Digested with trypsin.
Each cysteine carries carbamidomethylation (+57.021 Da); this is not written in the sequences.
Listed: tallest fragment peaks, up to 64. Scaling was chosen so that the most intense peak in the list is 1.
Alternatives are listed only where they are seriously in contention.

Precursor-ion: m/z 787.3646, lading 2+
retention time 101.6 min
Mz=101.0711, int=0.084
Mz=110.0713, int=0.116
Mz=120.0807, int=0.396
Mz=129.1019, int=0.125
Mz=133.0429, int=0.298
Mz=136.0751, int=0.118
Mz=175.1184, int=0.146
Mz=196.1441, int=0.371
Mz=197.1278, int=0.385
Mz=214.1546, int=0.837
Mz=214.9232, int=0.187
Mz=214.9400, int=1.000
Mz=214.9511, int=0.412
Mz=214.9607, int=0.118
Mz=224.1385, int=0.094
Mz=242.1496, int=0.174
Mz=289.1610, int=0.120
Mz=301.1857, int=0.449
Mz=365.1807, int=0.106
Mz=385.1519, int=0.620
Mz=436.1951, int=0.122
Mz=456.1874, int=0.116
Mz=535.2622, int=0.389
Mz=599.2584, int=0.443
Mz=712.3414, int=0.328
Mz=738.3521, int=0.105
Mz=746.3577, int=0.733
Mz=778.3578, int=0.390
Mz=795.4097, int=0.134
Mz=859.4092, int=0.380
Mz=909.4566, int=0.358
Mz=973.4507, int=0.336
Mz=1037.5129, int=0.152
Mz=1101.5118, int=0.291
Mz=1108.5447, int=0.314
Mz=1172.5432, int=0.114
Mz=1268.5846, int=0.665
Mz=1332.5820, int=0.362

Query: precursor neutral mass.
Evaluating 2 × (m/z − 1.00728) gives 1572.715 Da.

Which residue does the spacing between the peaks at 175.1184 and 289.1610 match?
Peak-to-peak difference 114.0426; matches asparagine (N), residue mass 114.0429.

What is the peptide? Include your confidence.
QICAQNFLYM[Oxidation]NR
Conf.: near certain
Not ruled out: none

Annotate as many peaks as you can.
101.0711 (a1+), 120.0807 (Imm-F), 133.0429 (Imm-C(cam)), 136.0751 (Imm-Y), 175.1184 (y1+), 214.1546 (a2+), 224.1385 (b2-H2O+), 242.1496 (b2+), 289.1610 (y2+), 385.1519 (b3-NH3+), 436.1951 (y3+), 456.1874 (b4-NH3+), 535.2622 (y4-CH4SO+), 599.2584 (y4+), 712.3414 (y5+), 778.3578 (prec-H2O++), 795.4097 (y6-CH4SO+), 859.4092 (y6+), 909.4566 (y7-CH4SO+), 973.4507 (y7+), 1037.5129 (y8-CH4SO+), 1101.5118 (y8+), 1108.5447 (y9-CH4SO+), 1172.5432 (y9+), 1268.5846 (y10-CH4SO+), 1332.5820 (y10+)

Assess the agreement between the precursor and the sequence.
m/z (calc) = 787.3661; error = -2.0 ppm.